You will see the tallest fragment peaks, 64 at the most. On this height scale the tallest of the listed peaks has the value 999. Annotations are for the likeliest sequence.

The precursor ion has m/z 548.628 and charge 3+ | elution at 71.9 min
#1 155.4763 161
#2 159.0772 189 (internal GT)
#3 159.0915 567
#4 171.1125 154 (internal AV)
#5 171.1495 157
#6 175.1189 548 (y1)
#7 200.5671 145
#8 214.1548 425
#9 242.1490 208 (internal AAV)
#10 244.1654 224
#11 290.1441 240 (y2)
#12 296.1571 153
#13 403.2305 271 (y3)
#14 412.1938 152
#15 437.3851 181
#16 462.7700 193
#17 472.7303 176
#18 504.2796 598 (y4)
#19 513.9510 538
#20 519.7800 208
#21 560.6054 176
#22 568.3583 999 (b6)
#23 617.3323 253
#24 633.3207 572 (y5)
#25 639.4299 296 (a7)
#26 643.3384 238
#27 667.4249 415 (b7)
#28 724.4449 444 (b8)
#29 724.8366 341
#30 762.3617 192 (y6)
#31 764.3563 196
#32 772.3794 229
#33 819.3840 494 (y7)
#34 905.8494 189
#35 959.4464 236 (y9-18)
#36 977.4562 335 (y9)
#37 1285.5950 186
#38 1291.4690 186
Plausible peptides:
1. LRVGAAVGTGEETLDR, firm, 99%
Mods: none; Chemical formula: C68H118N22O25; Monoisotopic mass: 1642.8638 Da; Explained intensity: 54%; Protein's organism: Aquifex aeolicus; Observed mass: 1642.862 Da; Order taken from the database: L1-A6

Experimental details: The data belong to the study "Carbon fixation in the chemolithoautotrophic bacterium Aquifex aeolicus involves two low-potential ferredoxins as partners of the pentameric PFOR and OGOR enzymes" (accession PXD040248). The sample under study is from Aquifex aeolicus. The digestion used trypsin. Peptides were fragmented with HCD and the spectra were recorded on Q Exactive.